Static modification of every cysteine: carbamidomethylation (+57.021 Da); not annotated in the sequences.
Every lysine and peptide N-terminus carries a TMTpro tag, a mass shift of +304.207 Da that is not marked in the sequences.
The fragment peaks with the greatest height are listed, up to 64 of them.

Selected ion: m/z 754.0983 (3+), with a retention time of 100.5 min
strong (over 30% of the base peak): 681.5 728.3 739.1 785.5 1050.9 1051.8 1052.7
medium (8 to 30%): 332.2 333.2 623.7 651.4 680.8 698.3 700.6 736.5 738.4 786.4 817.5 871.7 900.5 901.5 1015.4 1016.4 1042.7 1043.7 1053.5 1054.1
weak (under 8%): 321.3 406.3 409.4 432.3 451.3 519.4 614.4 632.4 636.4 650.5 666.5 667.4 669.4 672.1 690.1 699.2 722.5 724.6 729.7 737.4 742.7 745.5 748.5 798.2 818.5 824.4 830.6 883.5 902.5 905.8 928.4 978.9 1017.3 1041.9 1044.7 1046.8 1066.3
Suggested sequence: TIFFKDDGNYK [99%]
Elemental formula: C87[13C]21H165N17[15N]6O28 | Monoisotopic mass: 2259.2721 Da | Cleavages seen: 9 of 10 | From protein: Green fluorescent protein (GFP, P42212) | Position in protein: 97-107 | Observed mass: 2259.273 Da | Order taken from the database: N9-Y10
Ions assigned:
451.3 → y1
728.3 → y3
785.5 → y4
900.5 → y5
1015.4 → y6
724.6 → y7++
871.7 → y9++
406.3 → b1
519.4 → b2
666.5 → b3
623.7 → b5++
680.8 → b6++
738.4 → b7++
786.4 → y4 M+1
901.5 → y5 M+1

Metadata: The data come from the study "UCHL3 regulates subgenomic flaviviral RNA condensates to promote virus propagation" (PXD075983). The sample comes from Homo sapiens. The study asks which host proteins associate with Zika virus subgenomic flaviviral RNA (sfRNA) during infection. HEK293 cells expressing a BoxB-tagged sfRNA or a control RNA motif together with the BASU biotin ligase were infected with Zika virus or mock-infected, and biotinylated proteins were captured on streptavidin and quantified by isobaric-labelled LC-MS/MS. Experimental condition: strain: HEK293; material: streptavidin pulldown of cell lysate; extract: biotinylated proteins (BASU proximity labelling, streptavidin enrichment); mixed conditions: ZIKV sfRNA-BoxB or control RNA motif, Zika virus or mock infection. Peptides were produced with trypsin as the protease. Acquisition: CID on Q Exactive HF. The fragment scans are low resolution (about ±0.5 m/z).